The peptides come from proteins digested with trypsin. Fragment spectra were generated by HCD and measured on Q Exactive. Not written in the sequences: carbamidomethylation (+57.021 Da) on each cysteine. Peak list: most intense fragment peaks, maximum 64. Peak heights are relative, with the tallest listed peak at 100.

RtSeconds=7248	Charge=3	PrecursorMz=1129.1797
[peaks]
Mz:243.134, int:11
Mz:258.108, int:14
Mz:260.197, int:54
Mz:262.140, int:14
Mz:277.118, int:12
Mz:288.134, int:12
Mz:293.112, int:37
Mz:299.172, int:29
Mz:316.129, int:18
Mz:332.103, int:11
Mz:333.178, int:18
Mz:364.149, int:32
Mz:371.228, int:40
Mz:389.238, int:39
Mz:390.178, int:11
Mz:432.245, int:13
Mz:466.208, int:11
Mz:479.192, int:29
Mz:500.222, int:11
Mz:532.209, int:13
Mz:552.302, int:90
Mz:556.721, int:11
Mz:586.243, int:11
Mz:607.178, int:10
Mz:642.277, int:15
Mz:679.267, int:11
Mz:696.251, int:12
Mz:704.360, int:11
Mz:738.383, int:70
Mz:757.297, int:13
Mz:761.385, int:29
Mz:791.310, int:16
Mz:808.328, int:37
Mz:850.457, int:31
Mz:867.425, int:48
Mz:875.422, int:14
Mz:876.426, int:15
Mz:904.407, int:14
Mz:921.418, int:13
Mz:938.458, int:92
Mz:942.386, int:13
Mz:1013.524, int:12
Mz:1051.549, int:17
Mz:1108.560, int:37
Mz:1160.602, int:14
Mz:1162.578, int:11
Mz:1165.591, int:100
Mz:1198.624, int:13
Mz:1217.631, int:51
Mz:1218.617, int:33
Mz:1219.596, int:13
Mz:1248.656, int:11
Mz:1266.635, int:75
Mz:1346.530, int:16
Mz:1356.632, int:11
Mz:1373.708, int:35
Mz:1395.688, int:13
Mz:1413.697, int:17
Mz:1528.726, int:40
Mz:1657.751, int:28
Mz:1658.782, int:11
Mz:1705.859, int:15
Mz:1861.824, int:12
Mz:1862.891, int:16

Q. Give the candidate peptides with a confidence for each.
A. INGCYEALSGGATTEGFEDFTGGIAEWYELK
Certainty: confident

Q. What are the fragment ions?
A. 1165.591 [y(10)] | 938.458 [y(7)] | 552.302 [y(4)] | 1266.635 [y(11)] | 738.383 [y(5)] | 260.197 [y(2)] | 867.425 [y(6)] | 1528.726 [y(13)] | 371.228 [y(3)-H2O] | 389.238 [y(3)] | 808.328 [b(7)] | 1108.560 [y(9)] | 293.112 [internal-YE] | 364.149 [internal-YEA] | 299.172 [internal-GGIA] | 479.192 [internal-EWY] | 1657.751 [y(14)] | 316.129 [internal-EW] | 1413.697 [y(12)] | 1051.549 [y(8)] | 791.310 [b(7)-NH3] | 1395.688 [y(12)-H2O] | 921.418 [b(8)] | 277.118 [internal-FE] | 288.134 [internal-EW-CO] | 332.103 [internal-NGC] | 243.134 [internal-EL]